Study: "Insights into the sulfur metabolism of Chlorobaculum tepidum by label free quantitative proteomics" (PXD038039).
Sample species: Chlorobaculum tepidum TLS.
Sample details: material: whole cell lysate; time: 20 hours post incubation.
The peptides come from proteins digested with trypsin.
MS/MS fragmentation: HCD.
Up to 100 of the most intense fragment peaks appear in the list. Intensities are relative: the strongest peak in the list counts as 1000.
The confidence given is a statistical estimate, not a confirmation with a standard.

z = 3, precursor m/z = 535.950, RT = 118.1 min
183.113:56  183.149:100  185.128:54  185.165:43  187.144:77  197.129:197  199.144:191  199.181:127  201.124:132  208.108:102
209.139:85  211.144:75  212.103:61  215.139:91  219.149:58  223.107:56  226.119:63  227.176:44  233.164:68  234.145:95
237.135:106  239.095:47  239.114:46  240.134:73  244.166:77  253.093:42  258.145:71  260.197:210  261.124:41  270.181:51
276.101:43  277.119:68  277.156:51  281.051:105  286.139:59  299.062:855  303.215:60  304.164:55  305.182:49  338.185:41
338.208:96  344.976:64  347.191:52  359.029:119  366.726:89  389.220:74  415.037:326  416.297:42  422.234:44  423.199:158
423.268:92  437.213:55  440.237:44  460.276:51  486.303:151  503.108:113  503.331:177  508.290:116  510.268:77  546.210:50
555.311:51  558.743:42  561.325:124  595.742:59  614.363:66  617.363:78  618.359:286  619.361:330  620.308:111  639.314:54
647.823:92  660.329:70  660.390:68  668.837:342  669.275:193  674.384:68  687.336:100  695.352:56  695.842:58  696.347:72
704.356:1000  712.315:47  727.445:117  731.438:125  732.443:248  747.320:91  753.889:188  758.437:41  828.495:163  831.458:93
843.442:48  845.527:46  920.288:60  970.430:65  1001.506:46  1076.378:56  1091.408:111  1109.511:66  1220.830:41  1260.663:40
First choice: VVAPLREW[Oxidation]EFTSR, medium, 70%
Assignments: y4 (510.268); y5 (639.314); y7 (970.430); y9++ (620.308); y10++ (668.837); y11++ (704.356); y12++ (753.889); b2 (199.144); b3 (270.181); y8-NH3 (1109.511); y10-NH3++ (660.329); y11-H2O++ (695.352); y11-NH3++ (695.842); y11-NH3++ isotope (696.347)